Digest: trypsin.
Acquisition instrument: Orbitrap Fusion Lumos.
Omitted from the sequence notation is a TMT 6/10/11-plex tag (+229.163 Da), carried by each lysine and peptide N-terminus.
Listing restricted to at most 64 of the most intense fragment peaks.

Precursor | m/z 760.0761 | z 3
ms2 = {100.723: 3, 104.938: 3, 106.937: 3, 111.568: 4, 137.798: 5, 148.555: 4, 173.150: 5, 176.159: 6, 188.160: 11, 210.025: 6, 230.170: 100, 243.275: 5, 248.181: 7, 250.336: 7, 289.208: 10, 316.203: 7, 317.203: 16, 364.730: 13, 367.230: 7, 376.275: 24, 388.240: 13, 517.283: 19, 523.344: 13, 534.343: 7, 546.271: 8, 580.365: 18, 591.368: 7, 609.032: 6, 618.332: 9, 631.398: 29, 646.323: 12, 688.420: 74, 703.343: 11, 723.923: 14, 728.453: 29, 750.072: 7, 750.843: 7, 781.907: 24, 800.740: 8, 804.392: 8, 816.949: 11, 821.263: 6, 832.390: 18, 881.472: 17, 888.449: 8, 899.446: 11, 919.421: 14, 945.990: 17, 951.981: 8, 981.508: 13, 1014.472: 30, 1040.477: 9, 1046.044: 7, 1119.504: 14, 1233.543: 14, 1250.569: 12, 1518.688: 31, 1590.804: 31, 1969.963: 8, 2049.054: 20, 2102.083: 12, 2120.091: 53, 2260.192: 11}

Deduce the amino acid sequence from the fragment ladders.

With a charge of 3+, the precursor at m/z 760.0761 amounts to 2277.206 Da as a neutral molecule.

y series, read from the C-terminus, beginning at water plus a proton (19.018):
y1 376.275: +357.257 = K(+229.16)
y3 591.368: +215.093 = a gap (could be N + T, or Q + S, in either order)
y4 688.420: +97.052 = P
What is left from the last y ion to MH+: 1589.79 = a gap (residues unknown)

b-ion ladder, read starting at the N-terminus, from a single proton (1.007):
b1 317.203: +316.196 = S with the terminal +229.16
b2 388.240: +71.037 = A
b3 517.283: +129.043 = E
b4 646.323: +129.040 = E
b5 703.343: +57.020 = G
b6 832.390: +129.047 = E
b7 919.421: +87.031 = S
b9 1119.504: +200.083 = a gap (could be A + E, in either order)
b10 1233.543: +114.039 = N
b11 1590.804: +357.261 = K(+229.16)

These steps get as far as SAEEGES{200.083}NKP{215.093}K, leaving the gaps open.

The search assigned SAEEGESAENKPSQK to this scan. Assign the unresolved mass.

The gap of 200.083 is AE, calculated 200.080.
The gap of 215.093 is SQ, calculated 215.091.
The whole peptide comes to 2277.206 Da, against 2277.206 measured.

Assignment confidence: high, 99%
Fragment annotation: 230.170 [cleaved tag], 289.208 [a1], 317.203 [b1], 376.275 [y1], 388.240 [b2], 517.283 [b3], 523.344 [y5++], 580.365 [y6++], 591.368 [y3], 618.332 [a4], 646.323 [b4], 688.420 [y4], 703.343 [b5], 723.923 [y9++], 804.392 [a6], 816.949 [y11++], 832.390 [b6], 881.472 [y12++], 919.421 [b7], 945.990 [y13++], 951.981 [b14++], 981.508 [y14++], 1119.504 [b9], 1233.543 [b10], 1590.804 [b11]